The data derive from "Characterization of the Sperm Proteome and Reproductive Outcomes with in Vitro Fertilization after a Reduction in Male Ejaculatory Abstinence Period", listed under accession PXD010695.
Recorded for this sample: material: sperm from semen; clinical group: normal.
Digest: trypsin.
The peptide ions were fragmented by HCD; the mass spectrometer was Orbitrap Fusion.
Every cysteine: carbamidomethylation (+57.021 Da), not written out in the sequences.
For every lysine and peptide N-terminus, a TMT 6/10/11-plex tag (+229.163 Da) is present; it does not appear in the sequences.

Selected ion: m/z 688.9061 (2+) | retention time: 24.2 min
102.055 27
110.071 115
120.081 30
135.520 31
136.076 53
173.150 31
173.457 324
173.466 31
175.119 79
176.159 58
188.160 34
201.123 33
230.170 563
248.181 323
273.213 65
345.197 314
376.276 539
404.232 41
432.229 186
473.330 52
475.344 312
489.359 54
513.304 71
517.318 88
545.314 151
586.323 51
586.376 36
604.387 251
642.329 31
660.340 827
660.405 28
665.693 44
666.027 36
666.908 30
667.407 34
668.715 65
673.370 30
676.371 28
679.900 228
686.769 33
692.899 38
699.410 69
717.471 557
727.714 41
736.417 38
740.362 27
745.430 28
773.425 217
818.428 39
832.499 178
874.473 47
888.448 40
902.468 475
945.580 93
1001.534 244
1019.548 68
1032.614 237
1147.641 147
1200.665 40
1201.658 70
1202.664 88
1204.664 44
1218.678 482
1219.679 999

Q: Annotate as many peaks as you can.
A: immonium E 102.06, internal-SL 201.12, cleaved tag 230.17, b1 345.20, y1 376.28, a2 404.23, b2 432.23, y2 475.34, a3 517.32, b3 545.31, y3-H2O 586.38, y3 604.39, b4-H2O 642.33, b4 660.34, precursor-H2O 2+ 679.90, y4 717.47, a5 745.43, b5 773.43, y5 832.50, a6 874.47, b6 902.47, y6 945.58, b7 1001.53, y7 1032.61

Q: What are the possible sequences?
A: DSLDIEVK (very strong, 99%)

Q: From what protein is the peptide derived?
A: Endophilin-A2 (SH3GL1, Q99961), residues 129 to 136; it is shared, with other genes numbering 1.

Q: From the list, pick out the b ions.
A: b1, b2, b3, b4, b5, b6 and b7.

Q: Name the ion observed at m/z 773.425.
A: Identity of m/z 773.425: b5 - the first 5 residues (DSLDI), charge 1+.

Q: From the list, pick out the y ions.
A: y1, y2, y3, y4, y5, y6 and y7.